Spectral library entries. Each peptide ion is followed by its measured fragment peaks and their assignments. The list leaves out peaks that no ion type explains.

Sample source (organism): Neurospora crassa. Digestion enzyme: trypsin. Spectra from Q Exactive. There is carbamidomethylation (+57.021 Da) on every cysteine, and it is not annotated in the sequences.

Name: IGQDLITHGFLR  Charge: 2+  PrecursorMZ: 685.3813
101.072	38	Q immonium
110.072	30	H immonium
120.081	45	F immonium
158.093	16	y1-NH3
171.113	12	b2
175.120	60	y1
186.088	17	internal GQ
201.124	12	internal DL-CO
229.118	12	internal DL
244.093	15	internal QD
299.172	11	b3
301.115	40	internal GQD
414.199	23	b4
435.274	11	y3
492.295	33	y4
629.353	49	y5
730.401	100	y6
843.486	59	y7
956.573	29	y8
1071.597	37	y9
1256.685	11	y11
Confidence: confident, 99%

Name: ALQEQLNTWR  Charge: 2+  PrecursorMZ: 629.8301
101.072	68	Q immonium
157.134	100	a2
158.093	29	y1-NH3
175.119	81	y1
185.129	43	b2
240.099	21	internal QE-H2O
242.151	15	internal LQ
258.109	25	internal QE
361.199	21	y2
462.249	18	y3
528.768	28	y8-H2O^2
576.287	39	y4
689.373	40	y5
817.433	50	y6
946.475	62	y7
1057.510	20	y8-NH3
1074.534	24	y8
Confidence: confident, 99%